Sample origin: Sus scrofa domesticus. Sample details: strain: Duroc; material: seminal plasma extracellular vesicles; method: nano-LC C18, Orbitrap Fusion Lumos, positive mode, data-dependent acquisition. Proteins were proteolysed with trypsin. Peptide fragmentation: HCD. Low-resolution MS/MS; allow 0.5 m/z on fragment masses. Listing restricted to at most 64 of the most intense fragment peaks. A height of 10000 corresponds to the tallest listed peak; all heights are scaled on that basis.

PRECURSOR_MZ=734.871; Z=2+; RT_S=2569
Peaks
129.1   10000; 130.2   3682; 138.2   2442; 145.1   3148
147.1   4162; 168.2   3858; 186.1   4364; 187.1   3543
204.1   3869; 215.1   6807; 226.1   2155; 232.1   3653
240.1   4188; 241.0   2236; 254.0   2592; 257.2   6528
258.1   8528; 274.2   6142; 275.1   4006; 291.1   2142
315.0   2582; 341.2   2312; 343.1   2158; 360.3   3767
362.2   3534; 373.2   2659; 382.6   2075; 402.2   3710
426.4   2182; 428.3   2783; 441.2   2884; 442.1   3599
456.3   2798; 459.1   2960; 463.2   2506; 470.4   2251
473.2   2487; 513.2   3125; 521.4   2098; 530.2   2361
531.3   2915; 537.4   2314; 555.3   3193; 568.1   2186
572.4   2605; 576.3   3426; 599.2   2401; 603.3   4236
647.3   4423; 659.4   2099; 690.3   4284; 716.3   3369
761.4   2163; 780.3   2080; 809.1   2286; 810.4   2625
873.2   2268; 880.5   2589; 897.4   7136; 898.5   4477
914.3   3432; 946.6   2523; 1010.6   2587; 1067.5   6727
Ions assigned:
b(2) 145.1
y(2) 232.1
b(3) 274.2
y(3) 360.3
b(4) 402.2
b(5)-18 441.2
b(5)-17 442.1
y(4)-17 456.3
b(5) 459.1
y(4) 473.2
b(6)-17 555.3
b(6) 572.4
y(6) 647.3
b(7) 659.4
y(7) 810.4
y(8) 897.4
y(8) iso1 898.5
y(9) 1010.6
y(10) 1067.5
Proposed sequence: SGEQGLSYSSLKNV
Chance of being right: 0.99
Formula: C62H101N17O24 | Theoretical neutral mass: 1467.7205 Da | Matched intensity: 32% | Protein: Interleukin-1 receptor accessory protein (IL1RAP, A0A0B8RVT3) | Protein positions: 555-568 | Order not fixed by the main ion series: S1-G2, N13-V14